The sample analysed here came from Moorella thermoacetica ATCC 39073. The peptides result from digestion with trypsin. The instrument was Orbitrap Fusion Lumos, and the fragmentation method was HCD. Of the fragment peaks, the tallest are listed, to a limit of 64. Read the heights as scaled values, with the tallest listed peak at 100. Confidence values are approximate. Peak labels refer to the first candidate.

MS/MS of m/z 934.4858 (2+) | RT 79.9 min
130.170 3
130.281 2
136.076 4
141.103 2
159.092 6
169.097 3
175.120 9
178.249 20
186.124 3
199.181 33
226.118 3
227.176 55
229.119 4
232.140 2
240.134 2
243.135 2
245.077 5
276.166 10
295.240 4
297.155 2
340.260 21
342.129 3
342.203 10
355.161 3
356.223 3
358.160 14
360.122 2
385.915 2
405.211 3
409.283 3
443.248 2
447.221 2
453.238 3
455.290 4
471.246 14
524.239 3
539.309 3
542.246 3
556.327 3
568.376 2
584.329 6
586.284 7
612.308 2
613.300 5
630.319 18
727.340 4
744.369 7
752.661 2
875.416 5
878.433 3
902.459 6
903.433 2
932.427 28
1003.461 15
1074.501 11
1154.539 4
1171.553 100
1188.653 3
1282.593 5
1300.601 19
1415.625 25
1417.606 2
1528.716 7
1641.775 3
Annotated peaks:
141.103  internal PA-CO
169.097  internal PA
175.120  y1
199.181  a2
226.118  internal PQ
227.176  b2
229.119  internal LD
240.134  internal PAA
245.077  internal DE
276.166  y2
297.155  internal PAAG
340.260  b3
342.129  internal DEP
342.203  internal LLD
355.161  internal PQE
358.160  internal LDE
405.211  y3
455.290  internal LLLD
471.246  internal LLDE
568.376  b5
586.284  y11^2
612.308  y5-H2O
613.300  y5-NH3
630.319  y5
727.340  y6-NH3
744.369  y6
875.416  y7
932.427  y8
1003.461  y9
1074.501  y10
1154.539  y11-NH3
1171.553  y11
1282.593  y12-H2O
1300.601  y12
1415.625  y13
1528.716  y14
1641.775  y15
Candidates, best first: {"LLLLDEPAAGMNPQETR": "firm"}
Chemical formula: C80H134N22O27S | Calculated mass: 1866.9509 Da | Bond coverage: 14 of 16 | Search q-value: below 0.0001 | Measured neutral mass: 1866.957 Da | Order not fixed by the main ion series: P13-Q14